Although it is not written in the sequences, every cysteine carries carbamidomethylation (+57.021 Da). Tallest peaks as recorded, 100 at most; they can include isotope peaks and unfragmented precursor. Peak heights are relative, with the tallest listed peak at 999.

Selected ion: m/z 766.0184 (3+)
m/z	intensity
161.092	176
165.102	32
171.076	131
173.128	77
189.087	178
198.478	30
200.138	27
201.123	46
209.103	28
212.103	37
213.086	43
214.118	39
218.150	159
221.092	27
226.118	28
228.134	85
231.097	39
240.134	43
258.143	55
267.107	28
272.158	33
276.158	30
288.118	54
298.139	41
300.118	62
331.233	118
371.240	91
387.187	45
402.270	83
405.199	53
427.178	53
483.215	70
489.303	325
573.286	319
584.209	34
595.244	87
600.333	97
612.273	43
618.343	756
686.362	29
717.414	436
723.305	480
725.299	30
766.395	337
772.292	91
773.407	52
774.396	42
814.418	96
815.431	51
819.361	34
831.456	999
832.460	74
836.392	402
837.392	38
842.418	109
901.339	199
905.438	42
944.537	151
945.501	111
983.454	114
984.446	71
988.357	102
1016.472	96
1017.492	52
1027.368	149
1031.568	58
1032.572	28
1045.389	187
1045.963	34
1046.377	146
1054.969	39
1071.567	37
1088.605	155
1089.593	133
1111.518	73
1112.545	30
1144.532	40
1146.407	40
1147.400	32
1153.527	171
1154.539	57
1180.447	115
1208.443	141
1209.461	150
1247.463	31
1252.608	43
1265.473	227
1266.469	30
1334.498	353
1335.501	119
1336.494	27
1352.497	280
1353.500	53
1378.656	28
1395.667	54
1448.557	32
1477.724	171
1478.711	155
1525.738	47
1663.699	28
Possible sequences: {"STEDMAHESGYGSLNVESALAK": "99%"}
Modified residues: none
Calculated monoisotopic mass: 2295.0325 Da
Error: +0.4 ppm
Share of listed intensity explained: 58%
Bonds covered: 15 of 21
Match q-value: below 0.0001
Source protein: Uncharacterized protein (SMACR_06714, A0A8S8ZWE7)
Species: Sordaria macrospora
Precursor neutral mass: 2295.033 Da
Peak labels: 161.092 = a2; 171.076 = b2-18; 189.087 = b2; 200.138 = y2-18; 201.123 = y2-17; 209.103 = int(AH); 213.086 = int(TE-18); 214.118 = int(NV); 218.150 = y2; 221.092 = int(GY); 228.134 = int(LN); 231.097 = int(TE); 240.134 = int(GSL-18); 258.143 = int(GSL); 267.107 = int(HE); 272.158 = int(SAL); 288.118 = int(ESA); 300.118 = b3-18; 331.233 = y3; 387.187 = int(VESA); 402.270 = y4; 489.303 = y5; 600.333 = y6-18; 618.343 = y6; 717.414 = y7; 772.292 = b7; 831.456 = y8; 832.460 = y8 M+1; 901.339 = b8; 944.537 = y9; 988.357 = b9; 1027.368 = b10-18; 1031.568 = y10; 1032.572 = y10 M+1; 1045.389 = b10; 1045.963 = y20-17(2+); 1071.567 = y11-17; 1088.605 = y11; 1208.443 = b11; 1247.463 = b12-18; 1265.473 = b12; 1266.469 = b12 M+1; 1334.498 = b13-18; 1335.501 = b13-18 M+1; 1336.494 = b13-18 M+2; 1352.497 = b13; 1353.500 = b13 M+1
Apparently also in the isolation window: DDLHNQIFQTGAENPGAVHAGDSLPAEEK/4 at m/z 765.86, with 405.199 = y3; 573.286 = y5; 595.244 = b5; 723.305 = b6; 773.407 = y7; 836.392 = b7; 983.454 = b8; 1111.518 = b9; 1252.608 = y12; 1477.724 = y15

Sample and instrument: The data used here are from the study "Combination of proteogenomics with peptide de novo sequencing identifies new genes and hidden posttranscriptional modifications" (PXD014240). The sample comes from Sordaria macrospora. Recorded for this sample: strain: R19027 (wild type); genotype: wild type; genome: PRJNA391581; material: mycelium; time: 7 days; medium: BMM liquid medium; method: trypsin digestion, pH 8. The digesting enzyme was trypsin.